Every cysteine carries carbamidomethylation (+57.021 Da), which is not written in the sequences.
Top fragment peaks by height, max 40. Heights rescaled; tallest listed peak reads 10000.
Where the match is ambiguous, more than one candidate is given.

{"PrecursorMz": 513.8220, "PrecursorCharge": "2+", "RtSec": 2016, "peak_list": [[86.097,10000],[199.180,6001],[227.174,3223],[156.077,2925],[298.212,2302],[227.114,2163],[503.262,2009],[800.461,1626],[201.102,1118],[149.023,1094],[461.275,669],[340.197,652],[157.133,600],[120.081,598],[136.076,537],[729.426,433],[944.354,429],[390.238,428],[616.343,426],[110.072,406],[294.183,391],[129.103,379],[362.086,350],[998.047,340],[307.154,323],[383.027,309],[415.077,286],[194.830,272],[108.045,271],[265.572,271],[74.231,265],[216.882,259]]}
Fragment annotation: y1+ at 156.08 | y2+ at 227.11 | y3+ at 340.20 | y4+ at 503.26 | y5+ at 616.34 | y6+ at 729.43 | y7+ at 800.46 | b2+ at 227.17 | b3+ at 298.21 | a2+ at 199.18 | int. LIY at 390.24 | int. ALIY at 461.28 | Imm-L/I at 86.10 | Imm-H at 110.07 | Imm-Y at 136.08
Peptide matches:
1) LLALIYLAH - 99%
Mods: none; Molecular formula: C51H83N11O11; Error: +2.0 ppm; Explained intensity: 82%; Protein: Golgi phosphoprotein 3 (GOLPH3, Q9H4A6); Position in protein: 236-244; Species: Homo sapiens; Residues the ladder does not order: none

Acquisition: This sample is of Homo sapiens origin. Experimental condition: run type: fraction series; strain: MHCC97H; material: cells; health: hepatocellular carcinoma; method: Q Exactive, data-dependent LC-MS/MS; fraction: fraction 23. Ions fragmented via HCD.